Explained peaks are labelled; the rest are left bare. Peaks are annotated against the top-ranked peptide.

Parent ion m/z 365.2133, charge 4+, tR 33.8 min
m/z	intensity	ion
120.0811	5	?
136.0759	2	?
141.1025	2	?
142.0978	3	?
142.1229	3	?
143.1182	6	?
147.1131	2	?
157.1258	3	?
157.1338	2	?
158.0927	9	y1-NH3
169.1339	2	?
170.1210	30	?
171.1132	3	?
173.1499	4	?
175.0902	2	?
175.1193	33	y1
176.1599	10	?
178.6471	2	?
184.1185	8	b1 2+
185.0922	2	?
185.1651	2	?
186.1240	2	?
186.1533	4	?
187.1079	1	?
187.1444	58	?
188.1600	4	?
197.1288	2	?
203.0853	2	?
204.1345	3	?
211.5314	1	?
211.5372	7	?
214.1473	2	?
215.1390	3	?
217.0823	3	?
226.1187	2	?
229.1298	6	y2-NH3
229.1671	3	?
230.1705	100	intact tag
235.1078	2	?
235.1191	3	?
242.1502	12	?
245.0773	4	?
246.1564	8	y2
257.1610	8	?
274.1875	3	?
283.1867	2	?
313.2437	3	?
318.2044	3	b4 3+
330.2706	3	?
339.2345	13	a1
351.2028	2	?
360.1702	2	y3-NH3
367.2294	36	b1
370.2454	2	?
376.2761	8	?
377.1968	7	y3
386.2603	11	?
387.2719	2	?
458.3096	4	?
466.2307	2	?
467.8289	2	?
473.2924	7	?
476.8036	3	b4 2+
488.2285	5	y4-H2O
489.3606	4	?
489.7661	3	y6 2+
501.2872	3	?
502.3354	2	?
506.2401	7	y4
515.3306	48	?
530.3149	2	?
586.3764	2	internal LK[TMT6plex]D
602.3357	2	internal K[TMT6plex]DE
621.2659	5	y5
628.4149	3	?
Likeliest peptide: [TMT6plex]-HLK[TMT6plex]DEMAR
Assignment confidence: 0.99
Modified residues: a TMT 6/10/11-plex tag on the N-terminus and a TMT 6/10/11-plex tag on K3 | Calculated mass: 1456.8226 Da | Error: +1.0 ppm | Bond coverage: 7 of 7 | Protein match: Desmin (Des, P31001) | Location: 375-382 | Taxon: Mus musculus

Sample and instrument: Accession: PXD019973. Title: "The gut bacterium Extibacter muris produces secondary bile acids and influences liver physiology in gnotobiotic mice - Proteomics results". Taxonomy: Mus musculus. Sample conditions: material: liver. Proteolysis was carried out with trypsin. The peptides were measured on Q Exactive HF.